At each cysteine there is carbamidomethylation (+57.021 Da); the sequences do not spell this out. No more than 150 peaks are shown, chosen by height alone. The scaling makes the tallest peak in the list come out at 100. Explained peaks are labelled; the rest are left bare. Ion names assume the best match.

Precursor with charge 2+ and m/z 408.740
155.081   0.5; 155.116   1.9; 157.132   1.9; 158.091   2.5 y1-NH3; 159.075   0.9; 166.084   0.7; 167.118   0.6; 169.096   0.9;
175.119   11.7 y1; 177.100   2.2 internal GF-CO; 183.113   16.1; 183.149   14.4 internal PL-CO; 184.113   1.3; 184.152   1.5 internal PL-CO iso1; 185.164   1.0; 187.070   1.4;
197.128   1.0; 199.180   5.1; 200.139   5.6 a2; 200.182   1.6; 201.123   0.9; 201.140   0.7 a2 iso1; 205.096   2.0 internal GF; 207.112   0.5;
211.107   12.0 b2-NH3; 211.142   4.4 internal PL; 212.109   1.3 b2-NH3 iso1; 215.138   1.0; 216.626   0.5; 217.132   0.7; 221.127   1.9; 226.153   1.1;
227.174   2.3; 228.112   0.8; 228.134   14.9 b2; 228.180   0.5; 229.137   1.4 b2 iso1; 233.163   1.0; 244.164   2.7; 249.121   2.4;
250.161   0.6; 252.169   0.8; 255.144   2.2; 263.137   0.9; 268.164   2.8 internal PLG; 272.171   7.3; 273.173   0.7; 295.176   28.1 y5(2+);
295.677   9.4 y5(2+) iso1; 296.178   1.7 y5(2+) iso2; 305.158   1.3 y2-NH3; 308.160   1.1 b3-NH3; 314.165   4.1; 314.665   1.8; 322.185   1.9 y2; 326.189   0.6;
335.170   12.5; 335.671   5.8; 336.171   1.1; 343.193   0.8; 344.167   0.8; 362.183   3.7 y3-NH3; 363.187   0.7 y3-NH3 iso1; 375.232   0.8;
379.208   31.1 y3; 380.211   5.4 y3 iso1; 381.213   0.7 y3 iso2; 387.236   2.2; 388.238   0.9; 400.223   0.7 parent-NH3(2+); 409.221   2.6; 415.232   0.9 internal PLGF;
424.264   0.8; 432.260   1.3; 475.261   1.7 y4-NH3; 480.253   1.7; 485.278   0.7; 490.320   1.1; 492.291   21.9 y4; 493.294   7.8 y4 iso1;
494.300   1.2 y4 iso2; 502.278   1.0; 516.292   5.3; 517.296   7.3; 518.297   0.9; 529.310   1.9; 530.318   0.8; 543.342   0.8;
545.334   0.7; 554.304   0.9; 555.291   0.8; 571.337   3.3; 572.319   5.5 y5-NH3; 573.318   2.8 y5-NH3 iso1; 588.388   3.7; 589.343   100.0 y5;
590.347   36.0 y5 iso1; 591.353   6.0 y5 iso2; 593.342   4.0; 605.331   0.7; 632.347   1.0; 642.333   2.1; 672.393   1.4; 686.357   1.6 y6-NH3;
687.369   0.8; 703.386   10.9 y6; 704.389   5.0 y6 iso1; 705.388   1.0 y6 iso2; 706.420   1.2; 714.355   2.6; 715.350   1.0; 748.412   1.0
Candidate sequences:
- INPLGFR (99%)
Modified residues: none
Calculated monoisotopic mass: 815.4654 Da
Cleavages seen: 6 of 6
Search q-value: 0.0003
Protein match: Small ribosomal subunit protein uS3c (rps3, Q3C1L6)
Neutral mass: 815.465 Da

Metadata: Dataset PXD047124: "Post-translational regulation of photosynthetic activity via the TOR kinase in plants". Sample species: Nicotiana benthamiana. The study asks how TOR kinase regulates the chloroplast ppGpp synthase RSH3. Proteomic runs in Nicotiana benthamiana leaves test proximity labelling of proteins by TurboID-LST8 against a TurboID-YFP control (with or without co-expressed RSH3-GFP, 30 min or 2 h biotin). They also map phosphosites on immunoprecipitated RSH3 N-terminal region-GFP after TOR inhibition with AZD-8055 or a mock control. Conditions of this sample: material: leaf; treatment: biotin labelling; time: 2 h; extract: streptavidin enrichment of biotinylated proteins. Enzyme: trypsin. Measured on Q Exactive (HCD).